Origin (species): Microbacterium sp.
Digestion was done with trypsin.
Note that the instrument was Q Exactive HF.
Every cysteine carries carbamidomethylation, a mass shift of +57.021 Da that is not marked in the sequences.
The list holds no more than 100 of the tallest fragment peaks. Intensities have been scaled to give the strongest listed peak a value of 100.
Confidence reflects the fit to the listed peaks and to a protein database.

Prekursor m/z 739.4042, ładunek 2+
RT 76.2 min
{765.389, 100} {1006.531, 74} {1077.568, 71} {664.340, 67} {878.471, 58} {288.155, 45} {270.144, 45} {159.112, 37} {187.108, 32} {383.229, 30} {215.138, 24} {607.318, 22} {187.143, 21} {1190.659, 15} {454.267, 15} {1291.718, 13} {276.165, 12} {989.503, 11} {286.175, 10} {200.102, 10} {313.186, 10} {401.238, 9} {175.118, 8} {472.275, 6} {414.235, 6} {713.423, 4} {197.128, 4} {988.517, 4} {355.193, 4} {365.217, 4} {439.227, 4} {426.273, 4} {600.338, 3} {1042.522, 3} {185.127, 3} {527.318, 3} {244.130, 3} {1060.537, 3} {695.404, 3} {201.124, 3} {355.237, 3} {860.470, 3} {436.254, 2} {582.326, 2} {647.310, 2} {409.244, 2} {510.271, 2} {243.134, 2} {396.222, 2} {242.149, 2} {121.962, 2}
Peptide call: SVTLAQLTGPAYTR, probability 0.99
Modified residues: none
Chemical formula: C65H108N18O21
Calculated monoisotopic mass: 1476.7936 Da
Matched intensity: 95%
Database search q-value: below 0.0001
Order not fixed by the main ion series: S1-V2
Ions assigned: y_1 at 175.118 | y_2 at 276.165 | y_3 at 439.227 | y_4 at 510.271 | y_5 at 607.318 | y_6 at 664.340 | y_7 at 765.389 | y_8 at 878.471 | y_9 at 1006.531 | y_10 at 1077.568 | y_11 at 1190.659 | b_2 at 187.108 | b_3 at 288.155 | b_4 at 401.238 | b_5 at 472.275 | b_6 at 600.338 | b_7 at 713.423 | y_6-NH3 at 647.310 | y_8-H2O at 860.470 | y_9-H2O at 988.517 | y_9-NH3 at 989.503 | y_10-NH3 at 1060.537 | b_3-H2O at 270.144 | b_4-H2O at 383.229 | b_5-H2O at 454.267 | b_6-H2O at 582.326 | b_7-H2O at 695.404 | a_2 at 159.112 | internal LA at 185.127 | internal TL-CO at 187.143 | internal TL-H2O at 197.128 | internal AQ at 200.102 | internal VT at 201.124 | internal TL at 215.138 | internal QL at 242.149 | internal TLA at 286.175 | internal LAQ at 313.186 | internal TLAQ at 414.235 | internal LAQL at 426.273